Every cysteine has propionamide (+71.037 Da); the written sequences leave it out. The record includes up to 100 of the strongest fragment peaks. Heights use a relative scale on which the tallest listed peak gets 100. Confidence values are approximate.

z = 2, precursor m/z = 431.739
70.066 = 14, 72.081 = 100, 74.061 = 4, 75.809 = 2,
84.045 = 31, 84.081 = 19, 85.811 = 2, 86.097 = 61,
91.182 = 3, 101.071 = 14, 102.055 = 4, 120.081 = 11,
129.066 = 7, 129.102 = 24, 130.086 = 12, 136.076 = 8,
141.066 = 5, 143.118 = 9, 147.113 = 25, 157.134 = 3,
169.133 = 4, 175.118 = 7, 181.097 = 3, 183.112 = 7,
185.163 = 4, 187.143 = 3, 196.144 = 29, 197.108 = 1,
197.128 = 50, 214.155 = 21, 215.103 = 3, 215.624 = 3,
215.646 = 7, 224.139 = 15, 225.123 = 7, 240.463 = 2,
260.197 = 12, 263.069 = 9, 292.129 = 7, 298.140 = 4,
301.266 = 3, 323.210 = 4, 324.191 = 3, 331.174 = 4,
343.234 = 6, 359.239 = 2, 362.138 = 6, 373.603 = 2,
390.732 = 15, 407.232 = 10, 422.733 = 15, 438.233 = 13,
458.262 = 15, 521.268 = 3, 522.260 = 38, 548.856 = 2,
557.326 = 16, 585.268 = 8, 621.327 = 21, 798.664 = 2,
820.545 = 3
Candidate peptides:
- QLVDM[Oxidation]IK | 99%
Formula: C37H67N9O12S
Calculated monoisotopic mass: 861.4630 Da
Matched intensity: 68%
Bond coverage: 5 of 6
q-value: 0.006
Observed mass: 861.463 Da
Residues whose order the peaks leave open: Q1-L2
Peaks accounted for:
m/z 72.081: immonium V
m/z 84.045: immonium Q-NH3
m/z 84.081: immonium K-NH3
m/z 86.097: immonium L/I
m/z 101.071: a1
m/z 129.102: y1-H2O
m/z 130.086: y1-NH3
m/z 147.113: y1
m/z 214.155: a2
m/z 215.103: internal VD
m/z 224.139: b2-H2O
m/z 225.123: b2-NH3
m/z 260.197: y2
m/z 263.069: internal DM[Oxidation]
m/z 323.210: b3-H2O
m/z 324.191: b3-NH3
m/z 343.234: y3-CH4SO
m/z 362.138: internal VDM[Oxidation]
m/z 407.232: y3
m/z 422.733: prec-H2O²⁺
m/z 438.233: b4-H2O
m/z 458.262: y4-CH4SO
m/z 522.260: y4
m/z 557.326: y5-CH4SO
m/z 585.268: b5-H2O
m/z 621.327: y5

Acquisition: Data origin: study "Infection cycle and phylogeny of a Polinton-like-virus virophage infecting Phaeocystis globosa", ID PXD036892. Sample conditions: method: Q Exactive HF. The proteins were cleaved with trypsin. Precursor fragmentation: HCD.